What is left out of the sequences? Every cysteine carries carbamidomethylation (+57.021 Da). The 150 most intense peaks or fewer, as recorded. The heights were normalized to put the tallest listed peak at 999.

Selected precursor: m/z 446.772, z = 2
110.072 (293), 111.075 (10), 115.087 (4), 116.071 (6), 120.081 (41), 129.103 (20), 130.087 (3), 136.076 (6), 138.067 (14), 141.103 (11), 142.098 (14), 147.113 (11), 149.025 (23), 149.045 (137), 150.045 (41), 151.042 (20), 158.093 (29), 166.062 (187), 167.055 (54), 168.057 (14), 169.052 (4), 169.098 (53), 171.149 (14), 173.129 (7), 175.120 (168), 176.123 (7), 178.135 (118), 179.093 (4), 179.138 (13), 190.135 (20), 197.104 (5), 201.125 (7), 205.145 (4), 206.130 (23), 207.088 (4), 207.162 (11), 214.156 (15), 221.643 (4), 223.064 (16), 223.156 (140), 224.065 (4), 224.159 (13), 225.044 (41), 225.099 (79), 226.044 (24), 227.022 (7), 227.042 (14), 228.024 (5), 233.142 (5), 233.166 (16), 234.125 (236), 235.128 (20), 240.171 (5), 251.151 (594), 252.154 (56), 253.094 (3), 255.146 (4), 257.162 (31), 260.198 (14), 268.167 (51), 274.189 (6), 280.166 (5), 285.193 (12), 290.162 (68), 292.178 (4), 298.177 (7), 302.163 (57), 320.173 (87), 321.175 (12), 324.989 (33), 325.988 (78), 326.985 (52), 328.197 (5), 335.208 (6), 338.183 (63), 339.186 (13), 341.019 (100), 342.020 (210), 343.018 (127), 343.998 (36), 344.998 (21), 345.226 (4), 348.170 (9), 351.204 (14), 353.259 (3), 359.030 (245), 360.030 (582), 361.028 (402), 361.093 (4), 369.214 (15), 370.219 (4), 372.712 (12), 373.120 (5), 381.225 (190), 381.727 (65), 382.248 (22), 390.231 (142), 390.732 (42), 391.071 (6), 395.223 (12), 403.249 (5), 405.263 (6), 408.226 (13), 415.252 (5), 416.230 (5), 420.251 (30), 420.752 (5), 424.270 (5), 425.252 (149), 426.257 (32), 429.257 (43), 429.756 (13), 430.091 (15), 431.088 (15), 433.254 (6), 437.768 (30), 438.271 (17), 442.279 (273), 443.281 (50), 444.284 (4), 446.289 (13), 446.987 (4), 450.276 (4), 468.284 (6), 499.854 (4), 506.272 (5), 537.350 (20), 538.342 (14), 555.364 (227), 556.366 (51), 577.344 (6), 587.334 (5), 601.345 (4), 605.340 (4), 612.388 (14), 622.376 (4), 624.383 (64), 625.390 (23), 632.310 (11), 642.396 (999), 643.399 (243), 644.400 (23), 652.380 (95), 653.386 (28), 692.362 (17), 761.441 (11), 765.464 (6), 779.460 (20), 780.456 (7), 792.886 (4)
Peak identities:
mz,ion
175.120,y1 +R
274.189,y2 +V
345.226,y3 +A
442.279,y4 +P
221.643,y4²⁺
555.364,y5 +L
642.396,y6 +S
779.460,y7 +H
390.231,y7²⁺
251.151,b2 +LH
338.183,b3 +S
158.093,y1-NH3
257.162,y2-NH3
328.197,y3-NH3
424.270,y4-H2O
425.252,y4-NH3
538.342,y5-NH3
624.383,y6-H2O
761.441,y7-H2O
381.225,y7-H2O²⁺
233.142,b2-H2O
320.173,b3-H2O
433.254,b4-H2O
601.345,b6-H2O
223.156,a2
437.768,parent-H2O²⁺
141.103,internal-PA-CO
169.098,internal-PA
173.129,internal-SL-CO
197.104,internal-HS-CO
201.125,internal-SL
207.088,internal-HS-H2O
225.099,internal-HS
268.167,internal-PAV
280.166,internal-SLP-H2O
298.177,internal-SLP
369.214,internal-SLPA
110.072,imm. H
111.075,imm. H 13C
176.123,y1 13C
224.159,a2 13C
252.154,b2 13C
321.175,b3-H2O 13C
339.186,b3 13C
370.219,internal-SLPA 13C
381.727,y7-H2O²⁺ 13C
390.732,y7²⁺ 13C
426.257,y4-NH3 13C
438.271,parent-H2O²⁺ 13C
443.281,y4 13C
444.284,y4 13C2
556.366,y5 13C
625.390,y6-H2O 13C
643.399,y6 13C
644.400,y6 13C2
What it could be:
* LHSLPAVR (99%)
Elemental formula: C40H69N13O10; Calculated monoisotopic mass: 891.5290 Da; Explained intensity: 54%; Species: Homo sapiens; Neutral mass: 891.529 Da

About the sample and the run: Sampled organism(s): Homo sapiens. MS/MS fragmentation: HCD.